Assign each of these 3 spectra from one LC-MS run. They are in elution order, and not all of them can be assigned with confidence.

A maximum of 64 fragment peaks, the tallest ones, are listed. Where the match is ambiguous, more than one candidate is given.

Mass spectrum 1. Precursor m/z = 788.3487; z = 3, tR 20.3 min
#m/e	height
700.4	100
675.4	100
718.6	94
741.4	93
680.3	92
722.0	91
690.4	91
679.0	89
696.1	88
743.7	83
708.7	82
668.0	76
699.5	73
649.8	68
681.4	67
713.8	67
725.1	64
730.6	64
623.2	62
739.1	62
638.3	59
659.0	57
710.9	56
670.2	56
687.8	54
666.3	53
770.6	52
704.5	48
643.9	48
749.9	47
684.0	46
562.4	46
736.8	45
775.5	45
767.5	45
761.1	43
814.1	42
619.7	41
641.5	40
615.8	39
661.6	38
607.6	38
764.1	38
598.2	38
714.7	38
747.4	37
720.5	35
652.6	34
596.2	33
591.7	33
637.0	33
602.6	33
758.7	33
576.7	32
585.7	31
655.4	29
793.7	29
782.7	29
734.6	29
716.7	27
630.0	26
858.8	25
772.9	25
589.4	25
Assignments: none
Best hit: unidentified

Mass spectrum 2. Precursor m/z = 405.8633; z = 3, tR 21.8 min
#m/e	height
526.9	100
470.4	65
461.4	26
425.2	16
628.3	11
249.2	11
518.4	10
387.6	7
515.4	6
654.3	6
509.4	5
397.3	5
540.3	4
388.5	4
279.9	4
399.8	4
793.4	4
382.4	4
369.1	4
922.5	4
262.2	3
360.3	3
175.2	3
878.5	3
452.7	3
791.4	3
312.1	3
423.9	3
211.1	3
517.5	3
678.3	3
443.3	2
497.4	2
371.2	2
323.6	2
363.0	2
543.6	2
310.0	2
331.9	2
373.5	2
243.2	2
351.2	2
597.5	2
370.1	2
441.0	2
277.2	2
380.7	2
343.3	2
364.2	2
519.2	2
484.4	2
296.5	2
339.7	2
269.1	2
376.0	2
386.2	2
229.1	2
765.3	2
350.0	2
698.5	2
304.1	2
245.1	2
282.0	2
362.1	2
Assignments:
| m/z | ion |
|---|---|
| 175.2 | y1 +R |
| 262.2 | y2 +S |
| 425.2 | y3 +Y |
| 540.3 | y4 +D |
| 654.3 | y5 +N |
| 470.4 | y7++ +ER |
| 526.9 | y8++ +L |
| 791.4 | b6 |
| 793.4 | y6-NH3 |
| 922.5 | y7-NH3 |
| 461.4 | y7-H2O++ |
| 249.2 | a2 |
Best hit: YLERNDYSR, probability 95%
Error: +0.1 ppm

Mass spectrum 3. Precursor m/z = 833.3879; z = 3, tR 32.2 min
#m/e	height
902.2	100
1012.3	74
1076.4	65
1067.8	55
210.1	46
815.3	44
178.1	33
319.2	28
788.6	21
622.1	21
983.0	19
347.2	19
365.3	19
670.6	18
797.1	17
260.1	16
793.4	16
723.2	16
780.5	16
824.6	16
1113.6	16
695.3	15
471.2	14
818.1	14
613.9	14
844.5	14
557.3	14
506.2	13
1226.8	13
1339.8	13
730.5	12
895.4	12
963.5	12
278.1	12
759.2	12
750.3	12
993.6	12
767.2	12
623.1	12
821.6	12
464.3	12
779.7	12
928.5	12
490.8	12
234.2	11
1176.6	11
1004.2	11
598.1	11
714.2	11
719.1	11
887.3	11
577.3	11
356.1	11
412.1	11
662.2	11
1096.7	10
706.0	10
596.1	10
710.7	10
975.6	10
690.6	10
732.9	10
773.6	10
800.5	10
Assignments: none
Best hit: no confident match

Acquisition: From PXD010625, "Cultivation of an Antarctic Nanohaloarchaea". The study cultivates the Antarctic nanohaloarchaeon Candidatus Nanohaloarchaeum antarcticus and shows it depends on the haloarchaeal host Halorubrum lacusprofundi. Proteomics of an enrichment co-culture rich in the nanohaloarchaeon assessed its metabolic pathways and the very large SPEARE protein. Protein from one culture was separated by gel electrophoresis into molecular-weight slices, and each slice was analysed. Conditions of this sample: run type: fraction series; organism: Candidatus Nanohaloarchaeum antarcticus with Halorubrum lacusprofundi (enrichment co-culture); material: cells (whole cell protein extract); extract: SDS-PAGE gel slice, in-gel trypsin digest; fraction: gel slice above 315 kDa. Peptides were produced with trypsin as the protease. MS used: Orbitrap Fusion Lumos. Fragment tolerance: 0.5 m/z.